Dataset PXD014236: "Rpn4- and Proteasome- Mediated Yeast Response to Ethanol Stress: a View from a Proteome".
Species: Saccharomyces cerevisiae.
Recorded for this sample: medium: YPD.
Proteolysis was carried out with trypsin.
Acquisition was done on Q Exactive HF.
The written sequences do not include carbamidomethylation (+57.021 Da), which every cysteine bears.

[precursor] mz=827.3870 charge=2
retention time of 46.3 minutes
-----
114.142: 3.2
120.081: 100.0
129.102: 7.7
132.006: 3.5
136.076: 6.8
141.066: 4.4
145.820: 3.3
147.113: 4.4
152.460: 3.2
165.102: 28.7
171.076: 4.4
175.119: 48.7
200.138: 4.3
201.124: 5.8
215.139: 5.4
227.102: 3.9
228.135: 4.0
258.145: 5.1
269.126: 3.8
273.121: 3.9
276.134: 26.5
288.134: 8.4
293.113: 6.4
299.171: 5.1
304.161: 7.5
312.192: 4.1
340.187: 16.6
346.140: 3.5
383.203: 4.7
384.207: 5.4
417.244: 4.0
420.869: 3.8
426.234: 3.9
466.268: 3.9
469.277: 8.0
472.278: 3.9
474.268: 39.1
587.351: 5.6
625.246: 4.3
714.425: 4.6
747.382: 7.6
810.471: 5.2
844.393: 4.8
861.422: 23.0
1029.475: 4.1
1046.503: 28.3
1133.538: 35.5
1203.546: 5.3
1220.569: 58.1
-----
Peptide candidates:
- GTFQSSGQNCIGIER (99%)
Modified residues: only the fixed ones
Precursor mass error: +1.1 ppm
Intensity explained: 70%
Bonds covered: 10 of 14
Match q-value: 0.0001
Taxon: Saccharomyces cerevisiae
Residues the ladder does not order: G1-Q4, G7-Q8
What each peak is: imm(F) at 120.081, y11 at 1220.569, y1 at 175.119, y4 at 474.268, y10 at 1133.538, y9 at 1046.503, internal FQ at 276.134, y7 at 861.422, b3-H2O at 288.134, y6 at 747.382, y2 at 304.161, y5 at 587.351, y11-NH3 at 1203.546, y7-NH3 at 844.393, b2-H2O at 141.066, y9-NH3 at 1029.475, y3 at 417.244, internal SGQ at 273.121